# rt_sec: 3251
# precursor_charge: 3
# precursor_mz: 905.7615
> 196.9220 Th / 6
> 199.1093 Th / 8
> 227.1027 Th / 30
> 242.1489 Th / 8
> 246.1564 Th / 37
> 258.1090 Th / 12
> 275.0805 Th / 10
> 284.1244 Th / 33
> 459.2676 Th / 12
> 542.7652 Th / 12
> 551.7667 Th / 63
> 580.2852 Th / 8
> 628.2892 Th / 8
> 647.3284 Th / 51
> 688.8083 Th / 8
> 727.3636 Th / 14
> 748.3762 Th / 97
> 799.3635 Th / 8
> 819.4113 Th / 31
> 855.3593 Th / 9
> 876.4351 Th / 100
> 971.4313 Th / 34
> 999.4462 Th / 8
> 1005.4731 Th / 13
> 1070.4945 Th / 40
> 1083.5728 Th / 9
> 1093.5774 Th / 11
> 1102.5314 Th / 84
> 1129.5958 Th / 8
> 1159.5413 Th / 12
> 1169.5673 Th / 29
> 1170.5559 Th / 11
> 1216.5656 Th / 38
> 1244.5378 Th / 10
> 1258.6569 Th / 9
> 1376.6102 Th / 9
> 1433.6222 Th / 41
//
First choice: AGLEGAEVEDVVLGC(cam)GGPEGATGMNVAR, confident
PTMs: carbamidomethylation on C15
Chemical formula: C111H183N33O42S2
Theoretical neutral mass: 2714.2640 Da
Error: -0.5 ppm
Backbone bonds with an ion: 18 of 27
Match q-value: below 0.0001
Protein's organism: Caulobacter vibrioides
Observed mass: 2714.263 Da
Order not fixed by the main ion series: A1-L3, E4-E7, E9-D10, G23-M24, N25-V26, A27-R28
Marked peaks: 876.4351: y9; 748.3762: y7; 1102.5314: y11; 551.7667: y11^2; 647.3284: y6; 1433.6222: y15; 1070.4945: b11; 1216.5656: y13; 246.1564: y2; 971.4313: b10; 284.1244: int(GPE); 819.4113: y8; 227.1027: int(PE); 1169.5673: b12; 727.3636: b8; 1005.4731: y10; 542.7652: y11-H2O^2; 258.1090: int(EGA); 459.2676: y4; 1159.5413: y12; 275.0805: int(GC(cam)G); 1376.6102: y14; 242.1489: b3; 580.2852: y12^2; 199.1093: int(PE-CO); 628.2892: b7; 688.8083: y14^2

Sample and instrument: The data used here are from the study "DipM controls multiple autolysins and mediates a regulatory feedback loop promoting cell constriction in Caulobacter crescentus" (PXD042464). The sample was prepared from Caulobacter vibrioides. The digest was prepared with trypsin. Note that the data were acquired on Q Exactive Plus with HCD fragmentation.